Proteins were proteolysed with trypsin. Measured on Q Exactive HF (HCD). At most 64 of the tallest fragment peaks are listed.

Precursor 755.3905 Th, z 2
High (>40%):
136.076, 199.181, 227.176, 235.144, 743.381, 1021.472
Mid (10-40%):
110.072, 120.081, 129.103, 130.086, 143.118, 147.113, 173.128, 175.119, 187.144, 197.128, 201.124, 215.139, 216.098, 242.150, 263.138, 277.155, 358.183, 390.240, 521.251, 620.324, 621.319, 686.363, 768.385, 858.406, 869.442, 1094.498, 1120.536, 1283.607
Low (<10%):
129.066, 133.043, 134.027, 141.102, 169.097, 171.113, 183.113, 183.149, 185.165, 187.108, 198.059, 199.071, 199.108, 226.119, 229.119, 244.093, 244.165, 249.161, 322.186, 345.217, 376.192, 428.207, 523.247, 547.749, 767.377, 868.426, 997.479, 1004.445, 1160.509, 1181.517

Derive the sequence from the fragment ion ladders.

The 2+ precursor ion, m/z 755.3905, has neutral mass 1508.766 Da.

y-ion ladder, read starting at the C-terminus, from H2O plus a proton (19.018):
y1 175.119: +156.101 = R
y3 376.192: +201.073 = a gap (could be N + S, in either order)
y(n) 686.363: +310.171 = a stretch of undetermined residues
y(n) 743.381: +57.018 = G
y(n) 858.406: +115.025 = D
y(n) 1021.472: +163.066 = Y
y(n) 1120.536: +99.064 = V
y(n) 1283.607: +163.071 = Y
Between the last y ion and the whole peptide (MH+): 226.17 = a mass that would fit L/I + L/I

The b ions, taken from the N-terminus, build up from a proton (1.007):
b2 227.176: +226.169 = a mass that would fit L/I + L/I
b3 390.240: +163.064 = Y

Partial sequence: {226.169}YVYDG{310.171}{201.073}R.

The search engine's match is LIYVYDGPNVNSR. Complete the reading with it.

226.169 Da is LI, whose residues add up to 226.168.
310.171 Da is PNV, whose residues add up to 310.164.
201.073 Da is NS, whose residues add up to 201.075.
The peptide's calculated mass is 1508.762 Da.

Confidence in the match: very high
Annotation: [(136.076, "imm. Y"), (175.119, "y1+"), (199.181, "a2+"), (227.176, "b2+"), (235.144, "int(YV-CO)"), (249.161, "int(IY-CO)"), (263.138, "int(YV)"), (277.155, "int(IY)"), (358.183, "y3-H2O+"), (376.192, "y3+"), (390.240, "b3+"), (686.363, "y6+"), (743.381, "y7+"), (858.406, "y8+"), (1004.445, "y9-NH3+"), (1021.472, "y9+"), (1120.536, "y10+"), (1283.607, "y11+")]